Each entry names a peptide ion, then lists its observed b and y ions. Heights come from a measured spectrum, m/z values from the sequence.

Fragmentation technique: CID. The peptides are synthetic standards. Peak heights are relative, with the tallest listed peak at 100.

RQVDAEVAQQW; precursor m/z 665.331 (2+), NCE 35
798.4105|100 b7
499.2567|73 b9++
499.2623|73 b4
699.3420|58 b6
869.4476|54 b8
333.1557|53 y2
997.5061|52 b9
532.2514|52 y4
631.3198|32 y5
570.2994|28 b5
461.2143|22 y3
205.0972|21 y1
384.2354|12 b3
1125.5647|11 b10
760.3624|8 y6
399.7089|8 b7++
831.3995|5 y7
285.1670|4 b2
946.4265|3 y8
350.1747|2 b6++
1045.4949|1 y9

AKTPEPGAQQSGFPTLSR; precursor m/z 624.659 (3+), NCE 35
573.3355|100 y5
673.3466|55 y13++
650.3200|42 b13++
777.4254|40 y7
836.9181|30 y16++
527.2824|30 b5
864.4574|29 y8
786.3943|26 y15++
548.2751|21 b11++
287.1714|16 y5++
720.4039|13 y6
504.7591|13 b10++
576.7858|12 b12++
880.4523|10 b9
440.7298|8 b9++
496.7616|8 y9++
752.3937|7 b8
992.5160|7 y9
1299.6328|7 b13
476.2827|6 y4
560.7909|6 y10++
301.1870|6 b3
200.1394|5 b2
596.3094|4 y11++
375.2350|4 y3
360.7056|3 y6++
681.3566|3 b7
805.9123|3 b16++
1008.5109|3 b10
262.1510|2 y2
376.7005|2 b8++
698.8464|2 b14++
432.7323|2 y8++
1152.5643|2 b12
749.3702|1 b15++
849.4283|1 b17++
737.8679|1 y14++
398.2398|1 b4
1120.5746|1 y10
389.2163|1 y7++
1095.5430|1 b11
1345.6859|1 y13
312.6712|1 b6++
264.1448|1 b5++
341.1819|1 b7++
188.1212|1 y3++
175.1190|1 y1
624.8202|1 y12++
1191.6117|1 y11

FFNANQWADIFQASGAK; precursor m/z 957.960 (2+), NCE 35
1193.5950|100 y11
1007.5156|97 y10
708.3675|83 y7
936.4785|68 y9
722.3256|34 b6
1435.6964|30 y13
821.4516|26 y8
1321.6536|26 y12
561.2991|23 y6
908.4050|22 b7
1207.5531|18 b10
810.8919|17 y15++
433.2405|17 y5
362.2034|13 y4
1094.4690|11 b9
1506.7335|11 y14
594.2671|10 b5
480.2242|10 b4
1354.6215|9 b11
979.4421|9 b8
409.1870|8 b3
1553.7172|8 b13
1482.6801|7 b12
718.3519|4 y13++
1640.7493|4 b14
884.4261|3 y16++
275.1714|3 y3
1620.7765|3 y15
661.3304|2 y12++
295.1441|2 b2
411.2294|2 y8++
1768.8077|2 b16
753.8704|2 y14++
597.3011|1 y11++
504.2614|1 y10++
1697.7706|1 b15